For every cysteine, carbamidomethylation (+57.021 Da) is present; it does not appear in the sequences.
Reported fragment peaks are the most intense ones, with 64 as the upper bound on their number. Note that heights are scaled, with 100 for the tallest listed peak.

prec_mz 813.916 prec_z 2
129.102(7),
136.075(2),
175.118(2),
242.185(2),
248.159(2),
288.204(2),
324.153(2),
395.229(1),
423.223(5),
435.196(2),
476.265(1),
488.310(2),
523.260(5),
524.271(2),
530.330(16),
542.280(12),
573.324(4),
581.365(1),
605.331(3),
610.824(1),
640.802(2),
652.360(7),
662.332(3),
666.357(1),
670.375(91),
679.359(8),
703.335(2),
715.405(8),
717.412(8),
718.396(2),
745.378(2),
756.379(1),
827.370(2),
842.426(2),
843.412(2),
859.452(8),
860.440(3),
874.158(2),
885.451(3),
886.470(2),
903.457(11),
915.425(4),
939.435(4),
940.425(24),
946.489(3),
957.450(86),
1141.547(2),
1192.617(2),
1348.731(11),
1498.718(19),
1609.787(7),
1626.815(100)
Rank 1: YDRPGRPDPPEVTK
ID confidence: 0.99
Could also be: -
Modifications: none; Elemental formula: C71H111N21O23; Theoretical neutral mass: 1625.8162 Da; Matched intensity: 72%; Cleavages seen: 9 of 13; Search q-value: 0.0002; Protein: Titin (Ttn, A2ASS6); Location: 20182-20195; Residues whose order the peaks leave open: Y1-D2, P4-R6, T13-K14
Fragment matches:
- 248.159: y2+
- 476.265: y4+
- 573.324: y5+
- 670.375: y6+
- 1192.617: y11+
- 1348.731: y12+
- 435.196: b3+
- 745.378: b6+
- 842.426: b7+
- 957.450: b8+
- 640.802: b11++
- 129.102: y1-H2O+
- 652.360: y6-H2O+
- 666.357: y12-NH3++
- 939.435: b8-H2O+
- 940.425: b8-NH3+
- 1626.815: p+
- 324.153: int. PPE
- 423.223: int. PPEV
- 523.260: int. PGRPD
- 524.271: int. PPEVT
- 136.075: Imm-Y

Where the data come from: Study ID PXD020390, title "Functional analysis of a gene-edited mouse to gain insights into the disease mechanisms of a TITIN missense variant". Derived from Mus musculus. Conditions of this sample: material: heart. The protease used was trypsin. The data come from Q Exactive.